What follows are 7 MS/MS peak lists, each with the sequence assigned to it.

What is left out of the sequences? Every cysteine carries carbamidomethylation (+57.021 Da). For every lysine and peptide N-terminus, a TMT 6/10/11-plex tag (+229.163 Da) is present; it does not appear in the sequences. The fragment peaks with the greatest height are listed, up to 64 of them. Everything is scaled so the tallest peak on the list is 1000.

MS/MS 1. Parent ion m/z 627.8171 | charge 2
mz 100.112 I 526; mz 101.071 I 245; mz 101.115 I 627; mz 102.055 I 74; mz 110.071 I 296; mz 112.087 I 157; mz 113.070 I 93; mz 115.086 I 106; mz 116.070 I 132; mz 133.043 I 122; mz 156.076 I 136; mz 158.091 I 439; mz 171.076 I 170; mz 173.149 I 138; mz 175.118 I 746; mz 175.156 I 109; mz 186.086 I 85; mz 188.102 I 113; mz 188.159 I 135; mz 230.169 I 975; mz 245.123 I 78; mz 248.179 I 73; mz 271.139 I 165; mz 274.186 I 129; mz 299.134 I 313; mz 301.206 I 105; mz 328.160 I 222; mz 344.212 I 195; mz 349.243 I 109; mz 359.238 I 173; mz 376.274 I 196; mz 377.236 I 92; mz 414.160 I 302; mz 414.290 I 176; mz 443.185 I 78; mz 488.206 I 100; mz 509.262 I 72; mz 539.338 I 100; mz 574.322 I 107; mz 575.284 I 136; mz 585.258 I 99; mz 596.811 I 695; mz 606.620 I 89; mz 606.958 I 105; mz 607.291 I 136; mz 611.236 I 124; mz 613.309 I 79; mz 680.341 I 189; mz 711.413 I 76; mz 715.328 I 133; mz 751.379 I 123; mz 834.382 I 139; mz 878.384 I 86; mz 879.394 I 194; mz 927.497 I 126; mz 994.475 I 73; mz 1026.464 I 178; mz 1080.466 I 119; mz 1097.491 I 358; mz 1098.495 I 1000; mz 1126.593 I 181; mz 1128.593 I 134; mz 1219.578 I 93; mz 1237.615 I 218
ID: FSSEANQSR (95%)
Mods: only the fixed ones
Chemical formula: C49[13C]4H84N15[15N]O19
Intensity explained: 26%
Bonds covered: 4 of 8
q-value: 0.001
From protein: Cytochrome P450 (NEMVEDRAFT_v1g233531, A7SRX8)
Species: Nematostella vectensis
Peak assignments:
| m/z | ion |
|---|---|
| 175.12 | y1 |
| 575.28 | y5 |
| 878.38 | y8 |
| 377.24 | b1 |
| 680.34 | b4 |
| 751.38 | b5 |
| 158.09 | y1-NH3 |
| 245.12 | y2-NH3 |
| 349.24 | a1 |
| 101.07 | immonium Q |
| 102.06 | immonium E |
| 112.09 | immonium R-NH3 |
| 230.17 | intact tag |

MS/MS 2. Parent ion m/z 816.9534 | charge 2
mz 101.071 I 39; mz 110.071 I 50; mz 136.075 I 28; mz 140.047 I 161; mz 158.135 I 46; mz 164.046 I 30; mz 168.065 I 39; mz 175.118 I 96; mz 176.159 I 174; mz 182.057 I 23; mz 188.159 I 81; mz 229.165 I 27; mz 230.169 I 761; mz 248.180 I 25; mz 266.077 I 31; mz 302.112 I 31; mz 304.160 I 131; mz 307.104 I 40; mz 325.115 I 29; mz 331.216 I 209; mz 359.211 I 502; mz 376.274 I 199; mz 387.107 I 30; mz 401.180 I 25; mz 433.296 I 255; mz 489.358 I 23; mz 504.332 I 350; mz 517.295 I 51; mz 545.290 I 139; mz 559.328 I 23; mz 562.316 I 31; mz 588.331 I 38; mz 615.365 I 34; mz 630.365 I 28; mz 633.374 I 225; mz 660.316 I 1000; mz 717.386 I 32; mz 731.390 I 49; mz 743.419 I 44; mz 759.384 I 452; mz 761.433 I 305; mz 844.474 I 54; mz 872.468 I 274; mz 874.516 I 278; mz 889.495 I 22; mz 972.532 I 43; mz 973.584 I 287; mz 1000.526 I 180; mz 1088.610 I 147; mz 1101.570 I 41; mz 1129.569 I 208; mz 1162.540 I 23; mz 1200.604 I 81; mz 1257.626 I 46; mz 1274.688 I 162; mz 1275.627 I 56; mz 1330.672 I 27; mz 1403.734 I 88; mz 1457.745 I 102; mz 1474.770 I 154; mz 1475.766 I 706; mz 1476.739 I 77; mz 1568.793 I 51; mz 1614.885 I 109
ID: EWDVIQEAGK (99%)
Mods: only the fixed ones
Chemical formula: C68[13C]8H119N15[15N]2O22
Intensity explained: 71%
Bonds covered: 9 of 9
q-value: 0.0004
From protein: Ubiquitin carboxyl-terminal hydrolase (NEMVEDRAFT_v1g78936, A7REZ3)
Species: Nematostella vectensis
Peak assignments:
| m/z | ion |
|---|---|
| 376.27 | y1 |
| 433.30 | y2 |
| 504.33 | y3 |
| 633.37 | y4 |
| 761.43 | y5 |
| 874.52 | y6 |
| 973.58 | y7 |
| 1088.61 | y8 |
| 1274.69 | y9 |
| 359.21 | b1 |
| 545.29 | b2 |
| 660.32 | b3 |
| 759.38 | b4 |
| 872.47 | b5 |
| 1000.53 | b6 |
| 1129.57 | b7 |
| 1200.60 | b8 |
| 1257.63 | b9 |
| 615.37 | y4-H2O |
| 743.42 | y5-H2O |
| 331.22 | a1 |
| 517.30 | a2 |
| 731.39 | a4 |
| 844.47 | a5 |
| 972.53 | a6 |
| 1101.57 | a7 |
| 302.11 | internal WD |
| 401.18 | internal WDV |
| 101.07 | immonium Q |
| 230.17 | intact tag |

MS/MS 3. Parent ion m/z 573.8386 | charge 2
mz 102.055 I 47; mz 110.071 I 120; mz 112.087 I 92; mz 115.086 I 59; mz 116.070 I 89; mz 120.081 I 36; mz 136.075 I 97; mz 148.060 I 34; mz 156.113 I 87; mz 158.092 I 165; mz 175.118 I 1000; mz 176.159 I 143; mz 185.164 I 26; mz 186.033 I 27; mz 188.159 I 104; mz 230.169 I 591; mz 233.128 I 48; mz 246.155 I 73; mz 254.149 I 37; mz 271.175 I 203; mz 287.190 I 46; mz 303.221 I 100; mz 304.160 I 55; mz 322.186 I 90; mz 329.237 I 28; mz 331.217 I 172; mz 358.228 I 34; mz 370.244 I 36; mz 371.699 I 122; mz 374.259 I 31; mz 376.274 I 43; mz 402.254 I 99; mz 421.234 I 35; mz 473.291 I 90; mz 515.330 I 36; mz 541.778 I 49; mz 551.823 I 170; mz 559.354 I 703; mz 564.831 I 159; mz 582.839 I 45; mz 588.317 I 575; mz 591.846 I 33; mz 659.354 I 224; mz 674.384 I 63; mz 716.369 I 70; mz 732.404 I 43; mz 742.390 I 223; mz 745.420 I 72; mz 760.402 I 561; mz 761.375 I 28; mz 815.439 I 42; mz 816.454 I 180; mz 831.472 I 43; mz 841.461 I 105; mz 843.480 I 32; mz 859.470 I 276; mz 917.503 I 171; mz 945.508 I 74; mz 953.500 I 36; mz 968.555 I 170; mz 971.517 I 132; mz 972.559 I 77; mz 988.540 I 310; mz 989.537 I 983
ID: TAADATVLR (99%)
Mods: only the fixed ones
Chemical formula: C46[13C]4H88N13[15N]O16
Intensity explained: 60%
Bonds covered: 8 of 8
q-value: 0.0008
From protein: Uncharacterized protein (NEMVEDRAFT_v1g110469, A7SA16)
Species: Nematostella vectensis
Peak assignments:
| m/z | ion |
|---|---|
| 175.12 | y1 |
| 559.35 | y5 |
| 674.38 | y6 |
| 745.42 | y7 |
| 816.45 | y8 |
| 331.22 | b1 |
| 402.25 | b2 |
| 473.29 | b3 |
| 588.32 | b4 |
| 659.35 | b5 |
| 760.40 | b6 |
| 859.47 | b7 |
| 972.56 | b8 |
| 158.09 | y1-NH3 |
| 271.18 | y2-NH3 |
| 370.24 | y3-NH3 |
| 742.39 | b6-H2O |
| 841.46 | b7-H2O |
| 303.22 | a1 |
| 374.26 | a2 |
| 732.40 | a6 |
| 831.47 | a7 |
| 564.83 | precursor-H2O 2+ |
| 112.09 | immonium R-NH3 |
| 230.17 | intact tag |

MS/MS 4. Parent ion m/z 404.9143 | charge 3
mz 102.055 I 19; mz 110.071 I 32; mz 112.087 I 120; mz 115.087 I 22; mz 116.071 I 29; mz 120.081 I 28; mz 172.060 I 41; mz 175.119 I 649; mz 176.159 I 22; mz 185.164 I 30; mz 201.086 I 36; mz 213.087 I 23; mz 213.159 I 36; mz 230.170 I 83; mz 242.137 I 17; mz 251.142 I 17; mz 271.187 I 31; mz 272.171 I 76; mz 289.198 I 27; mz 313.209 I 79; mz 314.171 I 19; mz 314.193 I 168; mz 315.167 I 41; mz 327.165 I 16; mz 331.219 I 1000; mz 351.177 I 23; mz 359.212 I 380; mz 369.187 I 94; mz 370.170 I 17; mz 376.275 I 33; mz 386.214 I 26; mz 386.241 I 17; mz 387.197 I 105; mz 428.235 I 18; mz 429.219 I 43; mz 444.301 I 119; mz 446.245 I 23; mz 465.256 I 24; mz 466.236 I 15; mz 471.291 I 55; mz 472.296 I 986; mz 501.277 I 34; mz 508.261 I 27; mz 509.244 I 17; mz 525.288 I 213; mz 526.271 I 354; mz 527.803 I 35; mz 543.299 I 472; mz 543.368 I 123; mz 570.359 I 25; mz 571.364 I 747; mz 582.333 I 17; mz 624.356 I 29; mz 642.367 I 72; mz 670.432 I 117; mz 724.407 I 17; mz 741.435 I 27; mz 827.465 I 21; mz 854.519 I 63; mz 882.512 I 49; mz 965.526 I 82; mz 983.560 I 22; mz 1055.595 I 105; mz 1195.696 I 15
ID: ELVVPDRR (99%)
Mods: only the fixed ones
Chemical formula: C50[13C]4H94N15[15N]O15
Intensity explained: 84%
Bonds covered: 7 of 7
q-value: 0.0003
From protein: Ig-like domain-containing protein (NEMVEDRAFT_v1g41698, A7SSL0)
Species: Nematostella vectensis
Peak assignments:
| m/z | ion |
|---|---|
| 175.12 | y1 |
| 331.22 | y2 |
| 446.25 | y3 |
| 543.30 | y4 |
| 642.37 | y5 |
| 741.44 | y6 |
| 854.52 | y7 |
| 359.21 | b1 |
| 472.30 | b2 |
| 571.36 | b3 |
| 670.43 | b4 |
| 882.51 | b6 |
| 313.21 | y2-H2O |
| 314.19 | y2-NH3 |
| 428.24 | y3-H2O |
| 429.22 | y3-NH3 |
| 525.29 | y4-H2O |
| 526.27 | y4-NH3 |
| 624.36 | y5-H2O |
| 724.41 | y6-NH3 |
| 444.30 | a2 |
| 543.37 | a3 |
| 185.16 | internal LV-CO |
| 213.09 | internal PD |
| 213.16 | internal LV |
| 369.19 | internal PDR |
| 102.06 | immonium E |
| 112.09 | immonium R-NH3 |
| 230.17 | intact tag |

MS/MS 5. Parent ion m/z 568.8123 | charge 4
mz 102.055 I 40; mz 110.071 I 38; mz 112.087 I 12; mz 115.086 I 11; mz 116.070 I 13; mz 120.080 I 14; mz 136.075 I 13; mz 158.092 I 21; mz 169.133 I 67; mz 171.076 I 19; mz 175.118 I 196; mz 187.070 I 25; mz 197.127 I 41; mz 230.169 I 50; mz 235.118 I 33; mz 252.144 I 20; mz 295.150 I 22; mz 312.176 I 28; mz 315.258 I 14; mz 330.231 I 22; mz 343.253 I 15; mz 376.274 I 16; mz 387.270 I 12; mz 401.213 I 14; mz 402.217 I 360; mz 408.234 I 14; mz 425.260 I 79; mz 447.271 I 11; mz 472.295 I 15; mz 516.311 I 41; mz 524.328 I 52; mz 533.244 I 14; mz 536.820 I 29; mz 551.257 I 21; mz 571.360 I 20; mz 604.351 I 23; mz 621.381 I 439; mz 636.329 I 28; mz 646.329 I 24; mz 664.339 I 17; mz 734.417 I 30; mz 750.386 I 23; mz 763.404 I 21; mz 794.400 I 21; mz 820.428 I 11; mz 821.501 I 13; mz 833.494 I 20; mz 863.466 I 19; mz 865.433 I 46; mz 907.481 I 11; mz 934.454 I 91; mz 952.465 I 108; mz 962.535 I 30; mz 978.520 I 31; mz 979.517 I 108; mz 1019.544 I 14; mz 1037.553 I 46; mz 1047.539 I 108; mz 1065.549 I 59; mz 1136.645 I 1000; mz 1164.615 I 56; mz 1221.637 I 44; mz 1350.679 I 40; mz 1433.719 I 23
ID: GDPHTQSIVGETSIPVIHR (99%)
Mods: only the fixed ones
Chemical formula: C96[13C]4H163N28[15N]O31
Intensity explained: 57%
Bonds covered: 14 of 18
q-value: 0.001
From protein: E3 ubiquitin-protein ligase UBR4 (NEMVEDRAFT_v1g183554, A7RYW5)
Species: Nematostella vectensis
Peak assignments:
| m/z | ion |
|---|---|
| 175.12 | y1 |
| 312.18 | y2 |
| 425.26 | y3 |
| 524.33 | y4 |
| 621.38 | y5 |
| 821.50 | y7 |
| 402.22 | b2 |
| 636.33 | b4 |
| 865.43 | b6 |
| 952.47 | b7 |
| 1065.55 | b8 |
| 1164.62 | b9 |
| 1221.64 | b10 |
| 1350.68 | b11 |
| 158.09 | y1-NH3 |
| 295.15 | y2-NH3 |
| 408.23 | y3-NH3 |
| 934.45 | b7-H2O |
| 1047.54 | b8-H2O |
| 1433.72 | b12-H2O |
| 1037.55 | a8 |
| 169.13 | internal PV-CO |
| 187.07 | internal GE |
| 197.13 | internal PV |
| 235.12 | internal PH |
| 447.27 | internal PVIH |
| 551.26 | internal PHTQS |
| 664.34 | internal PHTQSI |
| 102.06 | immonium E |
| 110.07 | immonium H |
| 112.09 | immonium R-NH3 |
| 230.17 | intact tag |

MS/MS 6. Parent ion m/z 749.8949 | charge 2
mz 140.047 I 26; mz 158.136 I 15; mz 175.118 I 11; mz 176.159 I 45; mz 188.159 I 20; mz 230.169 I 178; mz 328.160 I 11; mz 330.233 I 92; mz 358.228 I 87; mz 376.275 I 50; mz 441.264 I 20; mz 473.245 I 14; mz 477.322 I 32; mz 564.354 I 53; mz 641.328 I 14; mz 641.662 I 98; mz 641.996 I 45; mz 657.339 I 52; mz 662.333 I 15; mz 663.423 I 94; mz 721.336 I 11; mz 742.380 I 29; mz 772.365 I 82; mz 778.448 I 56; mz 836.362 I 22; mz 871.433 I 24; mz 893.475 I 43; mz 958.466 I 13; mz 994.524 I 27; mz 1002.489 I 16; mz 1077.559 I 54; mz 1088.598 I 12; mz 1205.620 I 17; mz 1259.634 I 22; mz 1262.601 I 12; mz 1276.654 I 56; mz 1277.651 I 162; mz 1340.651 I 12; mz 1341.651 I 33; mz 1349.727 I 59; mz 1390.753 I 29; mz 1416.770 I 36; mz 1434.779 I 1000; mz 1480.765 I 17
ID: QM[Oxidation]TDDVSTK (99%)
Mods: oxidation on M2
Chemical formula: C56[13C]8H109N13[15N]2O23S
Intensity explained: 35%
Bonds covered: 8 of 8
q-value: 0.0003
Peak assignments:
| m/z | ion |
|---|---|
| 376.28 | y1 |
| 477.32 | y2 |
| 564.35 | y3 |
| 663.42 | y4 |
| 778.45 | y5 |
| 893.48 | y6 |
| 994.52 | y7 |
| 358.23 | b1 |
| 721.34 | b4 |
| 836.36 | b5 |
| 1077.56 | y8-CH4SO |
| 441.26 | b2-CH4SO |
| 657.34 | b4-CH4SO |
| 772.37 | b5-CH4SO |
| 871.43 | b6-CH4SO |
| 958.47 | b7-CH4SO |
| 330.23 | a1 |
| 230.17 | intact tag |

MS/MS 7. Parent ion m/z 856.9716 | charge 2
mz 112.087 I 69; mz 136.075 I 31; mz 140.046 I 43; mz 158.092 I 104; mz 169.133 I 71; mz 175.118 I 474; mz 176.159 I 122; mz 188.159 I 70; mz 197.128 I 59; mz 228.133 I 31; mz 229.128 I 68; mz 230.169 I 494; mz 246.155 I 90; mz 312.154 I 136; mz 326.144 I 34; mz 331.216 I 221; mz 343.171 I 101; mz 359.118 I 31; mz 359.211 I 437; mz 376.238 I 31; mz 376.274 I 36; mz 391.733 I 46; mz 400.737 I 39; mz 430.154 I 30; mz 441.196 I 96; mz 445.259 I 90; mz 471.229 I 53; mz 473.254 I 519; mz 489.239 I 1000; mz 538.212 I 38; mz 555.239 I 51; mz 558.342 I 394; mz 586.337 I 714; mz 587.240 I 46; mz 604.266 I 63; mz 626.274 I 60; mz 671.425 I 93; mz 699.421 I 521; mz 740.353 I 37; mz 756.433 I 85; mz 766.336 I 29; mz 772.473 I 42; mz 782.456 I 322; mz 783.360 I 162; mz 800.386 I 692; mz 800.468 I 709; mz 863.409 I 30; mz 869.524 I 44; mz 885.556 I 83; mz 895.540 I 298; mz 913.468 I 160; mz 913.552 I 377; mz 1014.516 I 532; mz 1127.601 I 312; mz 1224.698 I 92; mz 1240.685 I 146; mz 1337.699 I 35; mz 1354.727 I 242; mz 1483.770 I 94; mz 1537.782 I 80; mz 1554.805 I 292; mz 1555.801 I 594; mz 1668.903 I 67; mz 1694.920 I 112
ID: ENLITIPVDENAR (99%)
Mods: only the fixed ones
Chemical formula: C71[13C]4H126N19[15N]O25
Intensity explained: 84%
Bonds covered: 10 of 12
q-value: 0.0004
From protein: Uncharacterized protein (NEMVEDRAFT_v1g70038, A7S7J2)
Species: Nematostella vectensis
Peak assignments:
| m/z | ion |
|---|---|
| 175.12 | y1 |
| 246.16 | y2 |
| 489.24 | y4 |
| 604.27 | y5 |
| 800.39 | y7 |
| 913.47 | y8 |
| 1014.52 | y9 |
| 1127.60 | y10 |
| 1240.69 | y11 |
| 1354.73 | y12 |
| 359.21 | b1 |
| 473.25 | b2 |
| 586.34 | b3 |
| 699.42 | b4 |
| 800.47 | b5 |
| 913.55 | b6 |
| 1224.70 | b9 |
| 158.09 | y1-NH3 |
| 229.13 | y2-NH3 |
| 343.17 | y3-NH3 |
| 471.23 | y4-H2O |
| 587.24 | y5-NH3 |
| 783.36 | y7-NH3 |
| 1337.70 | y12-NH3 |
| 782.46 | b5-H2O |
| 895.54 | b6-H2O |
| 331.22 | a1 |
| 445.26 | a2 |
| 558.34 | a3 |
| 671.43 | a4 |
| 772.47 | a5 |
| 885.56 | a6 |
| 169.13 | internal PV-CO |
| 197.13 | internal PV |
| 228.13 | internal NL |
| 312.15 | internal PVD |
| 359.12 | internal DEN |
| 430.15 | internal DENA |
| 441.20 | internal PVDE |
| 555.24 | internal PVDEN |
| 626.27 | internal PVDENA |
| 112.09 | immonium R-NH3 |
| 230.17 | intact tag |

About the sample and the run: The material is from Nematostella vectensis. Enzyme: trypsin. Mass spectrometer: Q Exactive.